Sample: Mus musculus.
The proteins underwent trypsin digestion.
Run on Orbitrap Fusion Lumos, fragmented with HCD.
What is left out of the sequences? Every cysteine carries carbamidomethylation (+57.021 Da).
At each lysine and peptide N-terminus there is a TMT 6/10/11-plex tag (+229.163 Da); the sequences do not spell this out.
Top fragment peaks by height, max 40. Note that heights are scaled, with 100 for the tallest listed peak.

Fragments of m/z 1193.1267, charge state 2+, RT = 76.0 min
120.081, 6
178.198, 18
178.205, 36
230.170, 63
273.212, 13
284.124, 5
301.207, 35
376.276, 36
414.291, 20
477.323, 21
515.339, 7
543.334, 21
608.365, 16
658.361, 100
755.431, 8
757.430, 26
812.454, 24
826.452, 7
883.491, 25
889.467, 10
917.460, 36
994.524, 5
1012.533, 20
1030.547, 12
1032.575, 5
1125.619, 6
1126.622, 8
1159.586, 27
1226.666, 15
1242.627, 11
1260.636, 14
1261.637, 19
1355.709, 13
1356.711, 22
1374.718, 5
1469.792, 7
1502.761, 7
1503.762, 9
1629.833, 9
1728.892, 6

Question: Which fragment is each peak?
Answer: y1 376.28, y2 477.32, y3 608.37, y4 755.43, y5 812.45, y6 883.49, y7 1012.53, y8 1125.62, y9 1226.67, y10 1355.71, b1 301.21, b2 414.29, b3 543.33, b4 658.36, b5 757.43, b6 917.46, b7 1030.55, b8 1159.59, b9 1260.64, b11 1502.76, y7-H2O 994.52, b9-H2O 1242.63, a1 273.21, a3 515.34, a6 889.47, immonium F 120.08, whole tag 230.17, y8+i 1126.62, b9+i 1261.64, b11+i 1503.76

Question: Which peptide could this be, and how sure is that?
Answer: ALEDVCIETIEAGFMTK 99%

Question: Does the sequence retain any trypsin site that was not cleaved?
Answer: No missed cleavages.

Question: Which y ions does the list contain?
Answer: y1, y2, y3, y4, y5, y6, y7, y8, y9 and y10.

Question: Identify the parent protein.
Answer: Isocitrate dehydrogenase [NADP] cytoplasmic (Idh1, O88844), residues 358 to 374.